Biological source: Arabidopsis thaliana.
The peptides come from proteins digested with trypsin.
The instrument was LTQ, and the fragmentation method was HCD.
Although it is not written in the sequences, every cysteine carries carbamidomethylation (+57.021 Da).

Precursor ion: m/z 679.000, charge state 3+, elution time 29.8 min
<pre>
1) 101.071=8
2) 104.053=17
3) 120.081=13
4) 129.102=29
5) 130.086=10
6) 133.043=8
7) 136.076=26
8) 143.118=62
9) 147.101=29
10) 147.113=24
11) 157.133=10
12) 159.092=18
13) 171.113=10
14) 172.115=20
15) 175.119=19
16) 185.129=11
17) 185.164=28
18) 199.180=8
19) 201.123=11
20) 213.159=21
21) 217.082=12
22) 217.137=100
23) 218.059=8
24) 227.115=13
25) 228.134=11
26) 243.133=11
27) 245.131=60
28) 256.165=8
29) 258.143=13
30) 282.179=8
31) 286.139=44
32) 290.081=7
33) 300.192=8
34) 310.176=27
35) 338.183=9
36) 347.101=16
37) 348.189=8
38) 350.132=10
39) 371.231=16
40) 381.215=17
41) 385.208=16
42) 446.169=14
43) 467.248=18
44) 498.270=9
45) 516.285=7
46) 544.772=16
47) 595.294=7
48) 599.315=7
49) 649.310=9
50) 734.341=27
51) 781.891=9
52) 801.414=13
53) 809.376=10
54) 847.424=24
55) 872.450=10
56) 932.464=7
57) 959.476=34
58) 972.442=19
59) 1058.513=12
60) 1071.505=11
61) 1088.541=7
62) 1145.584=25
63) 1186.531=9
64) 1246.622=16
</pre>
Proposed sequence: MLVGCEVTSVSATTTHVDK
Reliability: 99%
Modifications: only the fixed ones | Calculated monoisotopic mass: 2033.9762 Da | Share of listed intensity explained: 39% | Precursor neutral mass: 2033.978 Da | Order not fixed by the main ion series: M1-L2, V3-V7, S9-V10, H16-D18
Peak labels:
<pre>
1) 101.071=8 = unknown
2) 104.053=17 = M immonium
3) 120.081=13 = unknown
4) 129.102=29 = y(1)-H2O
5) 130.086=10 = y(1)-NH3
6) 133.043=8 = C(cam) immonium
7) 136.076=26 = unknown
8) 143.118=62 = unknown
9) 147.101=29 = unknown
10) 147.113=24 = y(1)
11) 157.133=10 = unknown
12) 159.092=18 = unknown
13) 171.113=10 = unknown
14) 172.115=20 = unknown
15) 175.119=19 = unknown
16) 185.129=11 = unknown
17) 185.164=28 = unknown
18) 199.180=8 = unknown
19) 201.123=11 = unknown
20) 213.159=21 = unknown
21) 217.082=12 = unknown
22) 217.137=100 = a(2)
23) 218.059=8 = unknown
24) 227.115=13 = unknown
25) 228.134=11 = unknown
26) 243.133=11 = unknown
27) 245.131=60 = b(2)
28) 256.165=8 = unknown
29) 258.143=13 = int(VSA)
30) 282.179=8 = unknown
31) 286.139=44 = unknown
32) 290.081=7 = unknown
33) 300.192=8 = unknown
34) 310.176=27 = unknown
35) 338.183=9 = int(THV)
36) 347.101=16 = int(GCE)
37) 348.189=8 = unknown
38) 350.132=10 = unknown
39) 371.231=16 = unknown
40) 381.215=17 = unknown
41) 385.208=16 = unknown
42) 446.169=14 = int(VGCE)
43) 467.248=18 = unknown
44) 498.270=9 = y(4)
45) 516.285=7 = unknown
46) 544.772=16 = unknown
47) 595.294=7 = unknown
48) 599.315=7 = y(5)
49) 649.310=9 = unknown
50) 734.341=27 = unknown
51) 781.891=9 = unknown
52) 801.414=13 = y(7)
53) 809.376=10 = y(15)-NH3++
54) 847.424=24 = unknown
55) 872.450=10 = y(8)
56) 932.464=7 = unknown
57) 959.476=34 = y(9)
58) 972.442=19 = unknown
59) 1058.513=12 = b(10)-H2O
60) 1071.505=11 = unknown
61) 1088.541=7 = unknown
62) 1145.584=25 = y(11)
63) 1186.531=9 = unknown
64) 1246.622=16 = y(12)
</pre>